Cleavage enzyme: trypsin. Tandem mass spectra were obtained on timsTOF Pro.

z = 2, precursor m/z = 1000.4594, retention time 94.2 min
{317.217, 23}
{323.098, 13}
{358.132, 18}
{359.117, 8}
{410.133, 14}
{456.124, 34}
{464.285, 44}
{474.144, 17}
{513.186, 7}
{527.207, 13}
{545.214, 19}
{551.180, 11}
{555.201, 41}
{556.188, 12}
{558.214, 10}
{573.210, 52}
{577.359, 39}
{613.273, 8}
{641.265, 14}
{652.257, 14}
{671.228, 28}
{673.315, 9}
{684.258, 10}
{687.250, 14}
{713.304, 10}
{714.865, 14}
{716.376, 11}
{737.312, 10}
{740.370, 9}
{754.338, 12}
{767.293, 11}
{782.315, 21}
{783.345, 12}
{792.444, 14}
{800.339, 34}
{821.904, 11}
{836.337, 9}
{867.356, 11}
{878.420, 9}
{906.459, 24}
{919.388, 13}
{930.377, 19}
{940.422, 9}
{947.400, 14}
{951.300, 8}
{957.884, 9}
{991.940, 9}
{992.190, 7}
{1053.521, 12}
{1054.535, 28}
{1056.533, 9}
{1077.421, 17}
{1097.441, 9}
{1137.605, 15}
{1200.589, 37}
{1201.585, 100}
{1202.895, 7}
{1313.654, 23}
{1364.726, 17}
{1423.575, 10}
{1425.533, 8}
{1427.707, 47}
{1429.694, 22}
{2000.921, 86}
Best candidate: EDNDVNLFM[+15.9949]DDVIFGLK
ID confidence: 99%
Molecular formula: C88H134N20O31S | Monoisotopic mass: 1998.9245 Da | Bonds covered: 10 of 16 | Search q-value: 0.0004 | Neutral mass: 1998.904 Da
Marked peaks:
317.217,y3 +GLK
464.285,y4 +F
577.359,y5 +I
1053.521,y9
1200.589,y10 +F
1313.654,y11 +L
1427.707,y12 +N
878.420,y15++ +NDV
359.117,b3 +EDN
474.144,b4 +D
573.210,b5 +V
687.250,b6 +N
800.339,b7 +L
947.400,b8 +F
1423.575,b12
456.124,b4-H2O
555.201,b5-H2O
556.188,b5-NH3
782.315,b7-H2O
930.377,b8-NH3
1077.421,b9-NH3
545.214,a5
991.940,p-NH3++
410.133,int FM[+15.9949]D